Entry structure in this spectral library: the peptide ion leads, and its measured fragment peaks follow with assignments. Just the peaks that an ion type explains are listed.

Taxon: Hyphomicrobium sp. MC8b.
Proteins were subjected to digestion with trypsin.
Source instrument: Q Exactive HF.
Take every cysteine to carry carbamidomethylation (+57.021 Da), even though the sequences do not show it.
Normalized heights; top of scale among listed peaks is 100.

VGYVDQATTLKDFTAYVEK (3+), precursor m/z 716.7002
[
235.144	100% internal YV-28
258.145	86% y2-18
320.160	80% b3
244.092	77% internal DQ
193.097	76% internal GY-28
276.156	66% y2
972.471	57% y8
375.223	49% y3
538.286	47% y4
1100.566	43% y9
221.091	42% internal GY
857.442	39% y7
157.097	37% b2
1314.693	34% y11
263.138	30% internal YV
865.433	29% y15^2+
315.129	29% internal DQA
609.321	28% y5
1415.728	28% y12
710.371	24% y6
343.160	24% internal VDQ
1213.642	22% y10
435.186	21% internal GYVD
1486.764	20% y13
378.166	9% internal YVD
839.435	8% y7-18
242.186	8% internal LK
954.456	8% y8-18
201.123	7% internal VE-28
215.102	7% internal VD
229.118	7% internal VE
458.261	6% internal TLKD
798.922	6% y14-18^2+
550.781	6% y9^2+
200.102	6% internal QA
336.157	5% internal TAY
]
Probability: 99%

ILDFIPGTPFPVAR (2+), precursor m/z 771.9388
[
941.519	100% y9
376.186	25% internal LDF
342.202	23% b3
120.081	14% immonium F
199.180	13% a2
686.397	11% y6
227.175	11% b2
263.103	11% internal DF
461.275	10% a4
1054.599	7% y10
489.271	6% b4
261.159	6% internal FI
1316.699	6% y12
844.467	6% y8
235.107	6% internal DF-28
175.119	5% y1
233.164	4% internal FI-28
442.278	4% y4
924.502	4% y9-17
425.249	4% y4-17
256.130	4% internal PGT
923.509	3% y9-18
229.119	3% internal LD
1201.666	3% y11
155.082	2% internal PG
197.129	2% internal PV
500.250	2% internal PGTPF
669.370	2% y6-17
245.129	2% internal PF
471.263	2% y9^2+
]
Probability: 99%

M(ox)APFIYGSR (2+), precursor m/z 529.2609
[
191.085	100% a2
86.097	78% immonium L/I
839.439	70% y7
175.119	47% y1
245.128	44% internal PF
217.134	39% internal PF-28
595.317	37% y5
742.388	32% y6
482.234	30% y4
120.081	18% immonium F
219.079	15% b2
136.075	14% immonium Y
158.092	14% y1-17
358.213	12% internal PFI
112.087	10% immonium R-17
465.210	10% y4-17
155.082	9% b2-64
319.171	9% y3
302.148	7% y3-17
262.151	3% y2
363.182	3% y6-17^2+
910.473	3% y8
252.135	3% b3-64
822.414	3% y7-17
]
Probability: 99%

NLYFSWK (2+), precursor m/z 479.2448
[
86.097	100% immonium L/I
200.139	88% a2
136.076	51% immonium Y
159.092	35% immonium W
147.113	31% y1
84.081	29% immonium K-17
420.225	28% y3
129.102	27% y1-18
120.081	24% immonium F
333.192	23% y2
567.294	20% y4
283.144	17% internal YF-28
130.086	17% y1-17
311.138	13% internal YF
87.056	13% a1
730.356	12% y5
274.119	11% internal SW
228.133	10% b2
246.123	10% internal SW-28
398.170	9% internal YFS
316.166	7% y2-17
380.161	6% internal YFS-18
211.108	5% b2-17
391.198	3% b3
207.113	2% internal FS-28
101.108	2% immonium K
549.278	2% y4-18
235.109	2% internal FS
]
Probability: 99%